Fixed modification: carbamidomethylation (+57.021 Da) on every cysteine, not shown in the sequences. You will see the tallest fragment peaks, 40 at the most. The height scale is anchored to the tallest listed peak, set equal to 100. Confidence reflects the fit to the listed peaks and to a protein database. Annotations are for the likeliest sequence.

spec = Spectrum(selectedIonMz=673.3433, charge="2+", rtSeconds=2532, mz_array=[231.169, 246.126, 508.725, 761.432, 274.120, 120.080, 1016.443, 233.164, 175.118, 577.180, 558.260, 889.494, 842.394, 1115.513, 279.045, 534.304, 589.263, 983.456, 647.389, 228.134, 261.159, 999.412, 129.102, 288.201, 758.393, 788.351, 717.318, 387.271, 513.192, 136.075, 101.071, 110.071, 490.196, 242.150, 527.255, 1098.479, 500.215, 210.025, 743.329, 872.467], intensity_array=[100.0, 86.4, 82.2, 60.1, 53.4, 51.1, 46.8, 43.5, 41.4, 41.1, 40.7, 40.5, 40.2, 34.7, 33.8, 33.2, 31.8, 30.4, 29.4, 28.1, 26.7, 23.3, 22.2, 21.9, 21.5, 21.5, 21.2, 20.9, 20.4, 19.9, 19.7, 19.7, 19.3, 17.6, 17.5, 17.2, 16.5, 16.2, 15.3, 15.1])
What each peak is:
231.169  y2
274.120  b2
490.196  b4
589.263  b5
717.318  b6
788.351  b7
1016.443  b9
1115.513  b10
999.412  b9-NH3
1098.479  b10-NH3
246.126  a2
101.071  Q immonium
Top candidate: CISEVQANNVVL (confidence 99%)
Formula: C56H96N16O20S
Precursor mass error: +1.0 ppm
Bonds covered: 7 of 11
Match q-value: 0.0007
Peptide ends: one end was not made by the enzyme

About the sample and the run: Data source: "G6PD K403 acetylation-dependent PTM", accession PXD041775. The sample comes from Homo sapiens. Sample details: strain: HEK293T; material: immunoprecipitated Flag-tagged G6PD (gel band); extract: anti-Flag immunoprecipitation, in-gel tryptic digest. The digesting enzyme was trypsin. Setup: Q Exactive, HCD.